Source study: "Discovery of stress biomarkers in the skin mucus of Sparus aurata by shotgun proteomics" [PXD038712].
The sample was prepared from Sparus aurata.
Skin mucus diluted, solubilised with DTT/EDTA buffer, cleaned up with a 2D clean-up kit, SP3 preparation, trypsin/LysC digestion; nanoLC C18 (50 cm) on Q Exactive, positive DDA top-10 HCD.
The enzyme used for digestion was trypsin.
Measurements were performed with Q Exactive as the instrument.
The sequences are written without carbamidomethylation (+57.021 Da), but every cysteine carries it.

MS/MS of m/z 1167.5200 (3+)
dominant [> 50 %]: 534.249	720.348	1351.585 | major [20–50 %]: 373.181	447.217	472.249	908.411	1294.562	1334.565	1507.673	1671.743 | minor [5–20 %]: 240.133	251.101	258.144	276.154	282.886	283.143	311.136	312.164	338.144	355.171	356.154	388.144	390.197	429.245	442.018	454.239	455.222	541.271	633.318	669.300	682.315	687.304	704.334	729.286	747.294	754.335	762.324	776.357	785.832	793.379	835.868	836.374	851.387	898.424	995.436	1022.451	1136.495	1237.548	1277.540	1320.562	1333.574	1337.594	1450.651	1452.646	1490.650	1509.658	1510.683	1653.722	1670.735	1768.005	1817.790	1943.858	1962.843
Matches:
#1 NTR[+0.9840]VSYASDGLDGMAGSFYGVGGTNNGMSVSGNEK	99%
Chemical formula: C144H222N42O56S2
Precursor mass error: +3.6 ppm
Bond coverage: 22 of 34
Protein: Keratin 97 (LOC115578798, A0A671TRP5)
Residues: 35-69
Species: Sparus aurata
Precursor neutral mass: 3499.538 Da
Order taken from the database: N1-R3, S5-A7, S8-D9, G10-G13, M14-S17, E34-K35
Ions assigned: {"251.101": "SY internal", "258.144": "y2-H2O", "276.154": "y2", "283.143": "FY-CO internal", "311.136": "FY internal", "355.171": "b3-H2O", "356.154": "b3-NH3", "373.181": "b3", "388.144": "SGNE internal", "390.197": "y3", "447.217": "y4", "454.239": "b4-H2O", "455.222": "b4-NH3", "472.249": "b4", "534.249": "y5", "541.271": "b5-H2O", "633.318": "y6", "669.300": "b13++", "704.334": "b6-H2O", "720.348": "y7", "754.335": "y16++", "776.357": "b7-NH3", "793.379": "b7", "835.868": "y17++", "836.374": "y17++ 13C", "851.387": "y8", "908.411": "y9", "995.436": "b9", "1022.451": "y10", "1136.495": "y11", "1237.548": "y12", "1277.540": "y13-NH3", "1294.562": "y13", "1320.562": "b13-NH3", "1333.574": "y14-H2O", "1334.565": "y14-NH3", "1337.594": "b13", "1351.585": "y14", "1450.651": "y15", "1490.650": "y16-NH3", "1507.673": "y16", "1653.722": "y17-NH3", "1670.735": "y17", "1671.743": "y17 13C", "1817.790": "y18", "1943.858": "y20-H2O"}